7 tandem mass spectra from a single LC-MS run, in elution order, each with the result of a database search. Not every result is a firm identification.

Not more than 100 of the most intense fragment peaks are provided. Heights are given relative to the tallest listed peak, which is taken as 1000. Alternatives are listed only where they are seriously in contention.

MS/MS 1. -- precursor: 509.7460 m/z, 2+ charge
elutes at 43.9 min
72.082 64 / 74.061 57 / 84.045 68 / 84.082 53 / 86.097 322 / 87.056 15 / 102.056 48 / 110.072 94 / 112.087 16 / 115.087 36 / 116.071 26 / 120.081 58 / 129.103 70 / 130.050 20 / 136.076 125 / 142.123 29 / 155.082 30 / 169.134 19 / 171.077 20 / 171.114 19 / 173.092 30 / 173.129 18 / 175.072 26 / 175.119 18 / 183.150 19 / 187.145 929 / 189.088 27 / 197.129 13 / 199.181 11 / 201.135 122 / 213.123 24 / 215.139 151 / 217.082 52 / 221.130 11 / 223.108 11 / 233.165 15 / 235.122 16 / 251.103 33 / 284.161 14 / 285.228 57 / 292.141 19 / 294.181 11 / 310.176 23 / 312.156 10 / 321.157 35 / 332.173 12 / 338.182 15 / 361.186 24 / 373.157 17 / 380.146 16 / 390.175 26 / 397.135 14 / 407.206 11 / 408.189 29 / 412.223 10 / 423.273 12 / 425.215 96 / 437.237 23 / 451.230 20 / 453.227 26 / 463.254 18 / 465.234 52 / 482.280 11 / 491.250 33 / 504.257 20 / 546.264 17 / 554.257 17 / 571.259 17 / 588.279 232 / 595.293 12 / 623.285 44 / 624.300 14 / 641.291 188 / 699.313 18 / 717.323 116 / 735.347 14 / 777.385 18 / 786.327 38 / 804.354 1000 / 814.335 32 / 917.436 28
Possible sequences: unknown

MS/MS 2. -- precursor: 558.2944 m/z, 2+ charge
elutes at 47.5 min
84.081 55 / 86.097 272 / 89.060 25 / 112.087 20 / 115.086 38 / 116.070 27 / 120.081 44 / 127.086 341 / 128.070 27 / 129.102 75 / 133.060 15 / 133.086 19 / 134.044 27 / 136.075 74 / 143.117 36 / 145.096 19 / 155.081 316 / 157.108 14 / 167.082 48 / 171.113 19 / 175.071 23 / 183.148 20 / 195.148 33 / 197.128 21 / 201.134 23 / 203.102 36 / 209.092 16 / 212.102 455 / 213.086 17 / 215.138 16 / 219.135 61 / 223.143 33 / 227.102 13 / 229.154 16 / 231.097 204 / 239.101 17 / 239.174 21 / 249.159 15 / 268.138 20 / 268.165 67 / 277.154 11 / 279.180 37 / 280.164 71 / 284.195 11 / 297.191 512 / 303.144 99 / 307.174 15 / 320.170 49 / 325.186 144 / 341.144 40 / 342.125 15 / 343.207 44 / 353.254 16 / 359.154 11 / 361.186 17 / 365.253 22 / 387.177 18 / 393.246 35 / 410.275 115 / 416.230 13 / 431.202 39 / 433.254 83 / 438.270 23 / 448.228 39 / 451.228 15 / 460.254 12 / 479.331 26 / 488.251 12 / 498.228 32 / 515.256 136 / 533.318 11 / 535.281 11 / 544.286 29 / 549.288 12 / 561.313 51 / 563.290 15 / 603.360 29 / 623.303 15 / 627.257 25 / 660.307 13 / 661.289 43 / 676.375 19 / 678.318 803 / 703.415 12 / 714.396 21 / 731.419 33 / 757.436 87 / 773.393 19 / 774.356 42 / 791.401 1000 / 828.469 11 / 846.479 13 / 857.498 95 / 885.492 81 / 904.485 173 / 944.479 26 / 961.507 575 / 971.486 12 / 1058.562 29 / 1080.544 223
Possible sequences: no reliable match

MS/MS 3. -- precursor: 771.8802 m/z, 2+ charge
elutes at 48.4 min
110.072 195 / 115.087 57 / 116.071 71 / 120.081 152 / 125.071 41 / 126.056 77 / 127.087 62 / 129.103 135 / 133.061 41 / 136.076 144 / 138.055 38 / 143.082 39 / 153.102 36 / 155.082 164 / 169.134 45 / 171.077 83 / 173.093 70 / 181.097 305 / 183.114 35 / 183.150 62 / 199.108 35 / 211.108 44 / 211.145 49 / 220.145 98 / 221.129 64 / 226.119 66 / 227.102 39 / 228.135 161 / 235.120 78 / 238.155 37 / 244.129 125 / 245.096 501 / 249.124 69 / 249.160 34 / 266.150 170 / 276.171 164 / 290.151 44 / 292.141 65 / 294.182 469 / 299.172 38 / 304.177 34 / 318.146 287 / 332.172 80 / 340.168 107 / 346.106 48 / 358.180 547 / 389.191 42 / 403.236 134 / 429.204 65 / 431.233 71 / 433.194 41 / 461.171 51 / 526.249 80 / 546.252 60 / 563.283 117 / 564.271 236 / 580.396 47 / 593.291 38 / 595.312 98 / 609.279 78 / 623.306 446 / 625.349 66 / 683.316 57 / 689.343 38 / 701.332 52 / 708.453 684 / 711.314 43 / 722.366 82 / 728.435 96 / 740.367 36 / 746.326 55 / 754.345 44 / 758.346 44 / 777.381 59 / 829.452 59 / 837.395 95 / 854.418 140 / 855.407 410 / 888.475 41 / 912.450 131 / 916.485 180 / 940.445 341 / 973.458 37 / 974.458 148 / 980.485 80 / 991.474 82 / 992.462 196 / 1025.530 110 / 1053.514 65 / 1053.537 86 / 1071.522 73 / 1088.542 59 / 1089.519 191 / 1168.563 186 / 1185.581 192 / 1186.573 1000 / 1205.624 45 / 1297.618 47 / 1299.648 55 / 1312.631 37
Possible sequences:
* M[Oxidation]PLPPHPGHPGYIN | 0.99
Modifications: oxidation on M1
Assigned peaks: 110.072 immonium H; 133.061 y1; 136.076 immonium Y; 181.097 b2-CH4SO; 228.135 y2-H2O; 245.096 b2; 292.141 HPG internal; 294.182 b3-CH4SO; 318.146 PGY internal; 332.172 PPH internal; 340.168 b3-H2O; 358.180 b3; 389.191 PHPG internal; 431.233 PGYI internal; 526.249 PHPGH internal; 546.252 y5-NH3; 563.283 y5; 593.291 y11^2; 609.279 PGHPGY internal; 623.306 PPHPGH internal; 625.349 b6-CH4SO; 683.316 y6-NH3; 689.343 b6; 837.395 y8-NH3; 854.418 y8; 916.485 b9-CH4SO; 974.458 y9-NH3; 980.485 b9; 991.474 y9; 1168.563 y11-NH3; 1185.581 y11; 1297.618 b12

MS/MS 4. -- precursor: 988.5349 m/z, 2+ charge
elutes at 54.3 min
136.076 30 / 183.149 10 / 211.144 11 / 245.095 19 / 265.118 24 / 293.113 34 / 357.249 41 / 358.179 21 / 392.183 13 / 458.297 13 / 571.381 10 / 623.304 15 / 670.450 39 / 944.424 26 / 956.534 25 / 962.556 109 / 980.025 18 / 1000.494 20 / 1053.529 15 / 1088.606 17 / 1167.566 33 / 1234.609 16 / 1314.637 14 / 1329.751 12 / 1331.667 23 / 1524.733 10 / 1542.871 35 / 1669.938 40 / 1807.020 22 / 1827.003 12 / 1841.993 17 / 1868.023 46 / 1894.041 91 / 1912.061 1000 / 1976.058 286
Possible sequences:
* LETM[Oxidation]RQLGSLQRLNTLS | 0.60
Assigned peaks: 956.534 precursor-CH4SO^2; 980.025 precursor-NH3^2; 1088.606 y10; 1329.751 y12; 1542.871 b13; 1669.938 y15-CH4SO; 1807.020 b16-CH4SO; 1976.058 precursor

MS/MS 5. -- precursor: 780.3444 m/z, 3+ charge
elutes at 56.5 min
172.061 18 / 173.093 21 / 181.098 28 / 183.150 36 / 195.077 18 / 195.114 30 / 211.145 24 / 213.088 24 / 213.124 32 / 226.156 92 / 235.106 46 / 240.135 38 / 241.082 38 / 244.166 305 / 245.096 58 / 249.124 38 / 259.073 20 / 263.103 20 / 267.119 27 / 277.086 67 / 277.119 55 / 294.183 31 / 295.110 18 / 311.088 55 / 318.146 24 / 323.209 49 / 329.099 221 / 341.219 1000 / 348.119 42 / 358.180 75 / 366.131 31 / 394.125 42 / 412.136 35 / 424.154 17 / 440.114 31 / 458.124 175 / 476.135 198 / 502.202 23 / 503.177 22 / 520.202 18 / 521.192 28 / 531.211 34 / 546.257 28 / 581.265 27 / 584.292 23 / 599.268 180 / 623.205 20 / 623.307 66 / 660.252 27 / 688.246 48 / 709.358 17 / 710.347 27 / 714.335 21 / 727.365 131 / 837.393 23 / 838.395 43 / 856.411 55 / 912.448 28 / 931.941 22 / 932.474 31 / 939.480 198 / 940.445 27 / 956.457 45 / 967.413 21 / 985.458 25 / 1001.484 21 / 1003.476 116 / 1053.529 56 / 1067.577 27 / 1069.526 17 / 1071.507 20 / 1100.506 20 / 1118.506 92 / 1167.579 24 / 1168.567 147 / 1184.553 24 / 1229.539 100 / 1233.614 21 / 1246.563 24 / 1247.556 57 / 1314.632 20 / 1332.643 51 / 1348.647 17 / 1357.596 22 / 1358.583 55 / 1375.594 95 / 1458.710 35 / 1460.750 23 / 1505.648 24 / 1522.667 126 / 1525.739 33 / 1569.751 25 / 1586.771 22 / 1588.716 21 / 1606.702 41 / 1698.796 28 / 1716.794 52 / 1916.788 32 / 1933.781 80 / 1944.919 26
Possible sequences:
* SEEMFEQDFEKPKEEDPPK | 0.90
Modifications: none; From protein: Enamelin (ENAM, Q9NRM1); Protein positions: 216-234
Assigned peaks: 226.156 y2-H2O; 244.166 y2; 323.209 y3-H2O; 341.219 y3; 520.202 FEQD internal; 599.268 PKEED internal; 714.335 y6; 931.941 y15^2; 939.480 y8; 1067.577 y9; 1458.710 y12; 1569.751 y13-NH3; 1586.771 y13; 1698.796 y14-NH3

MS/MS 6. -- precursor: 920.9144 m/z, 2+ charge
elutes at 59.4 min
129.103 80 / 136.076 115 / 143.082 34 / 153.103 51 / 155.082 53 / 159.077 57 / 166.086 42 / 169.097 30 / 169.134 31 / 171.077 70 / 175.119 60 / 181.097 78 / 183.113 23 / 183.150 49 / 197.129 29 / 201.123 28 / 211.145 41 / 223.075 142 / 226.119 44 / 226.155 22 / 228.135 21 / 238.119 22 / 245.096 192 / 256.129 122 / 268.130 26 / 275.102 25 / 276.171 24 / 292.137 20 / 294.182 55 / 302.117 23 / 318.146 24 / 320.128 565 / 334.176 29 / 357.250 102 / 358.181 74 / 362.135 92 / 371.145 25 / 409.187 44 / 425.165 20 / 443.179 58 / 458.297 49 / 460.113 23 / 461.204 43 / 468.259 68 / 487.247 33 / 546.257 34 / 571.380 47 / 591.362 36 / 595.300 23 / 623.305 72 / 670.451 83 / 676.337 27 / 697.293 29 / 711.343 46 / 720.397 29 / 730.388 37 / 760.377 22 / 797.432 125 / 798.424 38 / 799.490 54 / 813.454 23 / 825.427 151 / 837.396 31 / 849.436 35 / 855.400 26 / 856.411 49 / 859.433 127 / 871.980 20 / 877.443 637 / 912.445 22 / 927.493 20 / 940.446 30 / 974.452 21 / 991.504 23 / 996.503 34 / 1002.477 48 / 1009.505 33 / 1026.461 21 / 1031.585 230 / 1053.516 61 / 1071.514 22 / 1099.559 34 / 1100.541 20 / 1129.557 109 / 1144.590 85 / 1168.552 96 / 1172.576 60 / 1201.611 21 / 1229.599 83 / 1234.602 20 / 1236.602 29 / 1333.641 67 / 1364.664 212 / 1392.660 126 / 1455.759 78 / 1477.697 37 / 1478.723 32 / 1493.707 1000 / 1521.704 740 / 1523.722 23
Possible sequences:
* [Gln->pyro-Glu]-QSIRPPYPSYGYEPM[Oxidation]G | 0.99
Modifications: cyclisation to pyroglutamate on the N-terminus and oxidation on M15; From protein: Amelogenin, X isoform (AMELX, Q99217); Protein positions: 43-58
Assigned peaks: 136.076 immonium Y; 159.077 y2-CH4SO; 171.077 a2; 223.075 y2; 256.129 y3-CH4SO; 302.117 y3-H2O; 320.128 y3; 468.259 b4; 797.432 a7; 825.427 b7; 991.504 b9-H2O; 1009.505 b9; 1172.576 b10; 1229.599 b11; 1364.664 a12; 1392.660 b12; 1493.707 a13; 1521.704 b13

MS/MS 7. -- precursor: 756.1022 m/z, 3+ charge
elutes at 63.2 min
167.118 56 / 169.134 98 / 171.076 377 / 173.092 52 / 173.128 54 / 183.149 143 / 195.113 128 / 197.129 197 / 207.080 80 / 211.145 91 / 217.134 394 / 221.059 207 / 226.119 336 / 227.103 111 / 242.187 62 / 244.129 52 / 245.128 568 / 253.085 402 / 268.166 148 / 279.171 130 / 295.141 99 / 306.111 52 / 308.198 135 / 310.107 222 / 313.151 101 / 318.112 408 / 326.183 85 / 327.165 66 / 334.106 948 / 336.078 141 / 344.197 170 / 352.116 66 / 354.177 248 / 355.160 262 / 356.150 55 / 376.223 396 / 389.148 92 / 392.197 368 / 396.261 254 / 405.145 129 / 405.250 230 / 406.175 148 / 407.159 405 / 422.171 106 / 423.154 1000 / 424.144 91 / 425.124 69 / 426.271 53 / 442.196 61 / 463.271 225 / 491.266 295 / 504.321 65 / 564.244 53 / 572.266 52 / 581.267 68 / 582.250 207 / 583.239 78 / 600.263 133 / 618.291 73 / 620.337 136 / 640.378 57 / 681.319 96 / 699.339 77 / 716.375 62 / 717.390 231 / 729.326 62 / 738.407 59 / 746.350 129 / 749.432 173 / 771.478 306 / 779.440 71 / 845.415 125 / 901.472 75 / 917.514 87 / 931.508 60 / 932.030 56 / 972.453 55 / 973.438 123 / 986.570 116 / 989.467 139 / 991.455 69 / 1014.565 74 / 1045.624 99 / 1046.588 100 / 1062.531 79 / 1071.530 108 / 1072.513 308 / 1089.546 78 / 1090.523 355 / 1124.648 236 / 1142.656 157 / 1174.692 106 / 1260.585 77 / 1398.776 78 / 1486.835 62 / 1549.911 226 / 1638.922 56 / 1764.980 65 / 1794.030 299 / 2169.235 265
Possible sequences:
* PPPLPSQPSLKPQQPGLKPFL | 0.99
Modifications: none; From protein: Ameloblastin (AMBN, Q9NP70); Protein positions: 107-127
Assigned peaks: 167.118 a2; 195.113 b2; 279.171 y2; 376.223 y3; 405.250 b4; 504.321 y4; 717.390 b7; 771.478 y7; 901.472 b9; 986.570 a10; 1014.565 b10; 1124.648 y10; 1142.656 b11; 1549.911 y14; 2169.235 y20

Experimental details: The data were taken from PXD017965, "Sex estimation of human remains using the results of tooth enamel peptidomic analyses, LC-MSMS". Sample source (organism): Homo sapiens. Conditions of this sample: material: tooth enamel (archaeological remains). Digestion enzyme: none used. What were the spectra measured on? Q Exactive.